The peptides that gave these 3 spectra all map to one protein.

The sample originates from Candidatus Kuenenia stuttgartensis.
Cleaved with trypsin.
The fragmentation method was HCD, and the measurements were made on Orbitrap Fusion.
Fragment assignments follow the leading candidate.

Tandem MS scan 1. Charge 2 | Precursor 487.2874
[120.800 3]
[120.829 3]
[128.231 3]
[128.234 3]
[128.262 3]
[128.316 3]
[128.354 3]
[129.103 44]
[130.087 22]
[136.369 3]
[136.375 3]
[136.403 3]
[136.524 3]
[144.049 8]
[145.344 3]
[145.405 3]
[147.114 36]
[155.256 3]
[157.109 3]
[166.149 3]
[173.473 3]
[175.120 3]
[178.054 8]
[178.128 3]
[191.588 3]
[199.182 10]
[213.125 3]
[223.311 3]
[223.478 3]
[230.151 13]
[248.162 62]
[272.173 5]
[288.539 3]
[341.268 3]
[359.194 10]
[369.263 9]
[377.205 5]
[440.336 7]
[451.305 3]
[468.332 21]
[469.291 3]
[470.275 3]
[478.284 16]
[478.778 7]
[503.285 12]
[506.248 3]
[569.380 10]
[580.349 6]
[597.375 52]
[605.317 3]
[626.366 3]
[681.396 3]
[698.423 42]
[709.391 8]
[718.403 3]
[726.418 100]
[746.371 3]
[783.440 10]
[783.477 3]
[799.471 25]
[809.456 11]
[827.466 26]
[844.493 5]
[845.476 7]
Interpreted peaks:
m/z 147.114: y1
m/z 248.162: y2
m/z 377.205: y3
m/z 506.248: y4
m/z 605.317: y5
m/z 718.403: y6
m/z 369.263: b3
m/z 468.332: b4
m/z 597.375: b5
m/z 726.418: b6
m/z 827.466: b7
m/z 129.103: y1-18
m/z 130.087: y1-17
m/z 230.151: y2-18
m/z 359.194: y3-18
m/z 451.305: b4-17
m/z 580.349: b5-17
m/z 709.391: b6-17
m/z 809.456: b7-18
m/z 341.268: a3
m/z 440.336: a4
m/z 569.380: a5
m/z 698.423: a6
m/z 799.471: a7
m/z 478.284: precursor-18(2+)
m/z 478.778: precursor-17(2+)
Match: RVIVEETK (confidence 99%)

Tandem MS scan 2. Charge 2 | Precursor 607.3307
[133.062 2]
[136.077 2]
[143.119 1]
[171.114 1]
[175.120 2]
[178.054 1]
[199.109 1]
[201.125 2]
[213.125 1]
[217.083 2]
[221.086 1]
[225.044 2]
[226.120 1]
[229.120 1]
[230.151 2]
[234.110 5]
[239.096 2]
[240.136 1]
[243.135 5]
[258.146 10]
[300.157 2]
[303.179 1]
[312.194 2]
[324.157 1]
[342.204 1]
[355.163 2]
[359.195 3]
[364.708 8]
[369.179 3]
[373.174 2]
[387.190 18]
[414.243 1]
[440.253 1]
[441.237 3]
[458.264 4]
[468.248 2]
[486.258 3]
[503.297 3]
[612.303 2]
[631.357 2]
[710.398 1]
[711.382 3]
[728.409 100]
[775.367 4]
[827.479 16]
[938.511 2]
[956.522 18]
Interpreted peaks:
m/z 175.120: y1
m/z 303.179: y2
m/z 503.297: y4
m/z 631.357: y5
m/z 728.409: y6
m/z 364.708: y6(2+)
m/z 827.479: y7
m/z 414.243: y7(2+)
m/z 956.522: y8
m/z 258.146: b3
m/z 387.190: b4
m/z 486.258: b5
m/z 710.398: y6-18
m/z 711.382: y6-17
m/z 938.511: y8-18
m/z 240.136: b3-18
m/z 369.179: b4-18
m/z 468.248: b5-18
m/z 230.151: a3
m/z 359.195: a4
m/z 458.264: a5
m/z 143.119: int(GI-28)
m/z 171.114: int(GI)
m/z 201.125: int(SI)
m/z 226.120: int(PQ)
m/z 229.120: int(EV)
m/z 243.135: int(IE)
m/z 300.157: int(GIE)
m/z 342.204: int(IEV)
Match: SGIEVPQSIQR (confidence 99%)

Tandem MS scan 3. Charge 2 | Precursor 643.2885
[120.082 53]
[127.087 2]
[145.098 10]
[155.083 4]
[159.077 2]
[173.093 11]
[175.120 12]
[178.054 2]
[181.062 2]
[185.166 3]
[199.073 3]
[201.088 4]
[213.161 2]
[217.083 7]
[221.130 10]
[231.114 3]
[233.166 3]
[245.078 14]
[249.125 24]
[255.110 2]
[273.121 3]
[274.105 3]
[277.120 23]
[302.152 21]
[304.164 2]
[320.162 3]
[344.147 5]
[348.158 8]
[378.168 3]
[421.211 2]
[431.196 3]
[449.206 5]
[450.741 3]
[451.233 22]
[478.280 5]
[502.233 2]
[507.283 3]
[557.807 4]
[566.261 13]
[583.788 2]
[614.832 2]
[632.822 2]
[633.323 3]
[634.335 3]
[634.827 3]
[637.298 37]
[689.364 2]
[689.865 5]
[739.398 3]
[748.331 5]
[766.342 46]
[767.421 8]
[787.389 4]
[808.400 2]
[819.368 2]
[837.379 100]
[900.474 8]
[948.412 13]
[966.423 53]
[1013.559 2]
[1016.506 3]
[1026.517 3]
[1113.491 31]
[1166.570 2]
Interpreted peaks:
m/z 175.120: y1
m/z 304.164: y2
m/z 451.233: y3
m/z 566.261: y4
m/z 637.298: y5
m/z 766.342: y6
m/z 837.379: y7
m/z 966.423: y8
m/z 1113.491: y9
m/z 173.093: b2
m/z 320.162: b3
m/z 449.206: b4
m/z 748.331: y6-18
m/z 819.368: y7-18
m/z 948.412: y8-18
m/z 155.083: b2-18
m/z 302.152: b3-18
m/z 431.196: b4-18
m/z 502.233: b5-18
m/z 145.098: a2
m/z 421.211: a4
m/z 201.088: int(EA)
m/z 221.130: int(TF-28)
m/z 231.114: int(TF-18)
m/z 249.125: int(TF)
m/z 277.120: int(FE)
m/z 348.158: int(FEA)
m/z 378.168: int(TFE)
m/z 120.082: imm. F
Match: ATFEAEADFER (confidence 99%)

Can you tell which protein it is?
SPFH domain / Band 7 family protein (KsCSTR_06150, Q1PZW6, Kuenenia stuttgartiensis).

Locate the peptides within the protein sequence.
RVIVEETK (239-246), ATFEAEADFER (284-294), SGIEVPQSIQR (350-360).

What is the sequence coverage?
That is 30 of 394 residues, so 8%.